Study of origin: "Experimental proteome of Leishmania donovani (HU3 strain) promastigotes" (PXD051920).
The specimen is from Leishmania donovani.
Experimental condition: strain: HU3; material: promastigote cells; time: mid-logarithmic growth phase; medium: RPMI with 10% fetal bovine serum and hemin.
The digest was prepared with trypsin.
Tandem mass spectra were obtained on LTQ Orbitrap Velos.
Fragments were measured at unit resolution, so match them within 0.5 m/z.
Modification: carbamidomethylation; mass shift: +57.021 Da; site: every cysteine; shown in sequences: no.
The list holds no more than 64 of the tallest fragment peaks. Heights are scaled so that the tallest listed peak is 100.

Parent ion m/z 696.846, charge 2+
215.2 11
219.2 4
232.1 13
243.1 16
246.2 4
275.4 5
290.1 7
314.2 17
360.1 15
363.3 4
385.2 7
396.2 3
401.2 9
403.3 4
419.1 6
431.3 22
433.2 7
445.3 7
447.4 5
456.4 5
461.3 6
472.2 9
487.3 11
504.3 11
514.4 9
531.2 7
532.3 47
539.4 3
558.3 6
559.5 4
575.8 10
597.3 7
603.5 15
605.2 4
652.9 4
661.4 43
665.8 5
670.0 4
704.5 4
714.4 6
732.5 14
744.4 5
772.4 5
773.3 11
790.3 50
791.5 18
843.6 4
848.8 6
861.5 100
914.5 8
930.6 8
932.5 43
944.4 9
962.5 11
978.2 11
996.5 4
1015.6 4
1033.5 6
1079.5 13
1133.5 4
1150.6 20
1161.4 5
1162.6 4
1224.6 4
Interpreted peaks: {"215.2": "a(2) or y(2)-NH3", "232.1": "y(2)", "243.1": "b(2)", "314.2": "b(3)", "431.3": "y(4)", "433.2": "a(4)", "461.3": "b(4)", "504.3": "a(5)", "514.4": "b(5)-H2O or y(5)-H2O", "532.3": "y(5) or b(5)", "575.8": "y(11)^2", "603.5": "b(6)", "661.4": "y(6)", "704.5": "a(7)", "714.4": "b(7)-H2O", "732.5": "b(7)", "772.4": "y(7)-H2O", "773.3": "y(7)-NH3", "790.3": "y(7)", "791.5": "y(7) M+1", "861.5": "y(8)", "914.5": "y(9)-H2O", "932.5": "y(9)", "944.4": "b(9)-H2O", "962.5": "b(9)", "1015.6": "b(10)-H2O", "1033.5": "b(10)", "1079.5": "y(10)", "1150.6": "y(11)"}
Interpretation: IEAFAAEETAQGR, probability 0.99
Modifications: none
Intensity explained: 73%
Bond coverage: 9 of 12
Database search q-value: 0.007
Measured neutral mass: 1391.677 Da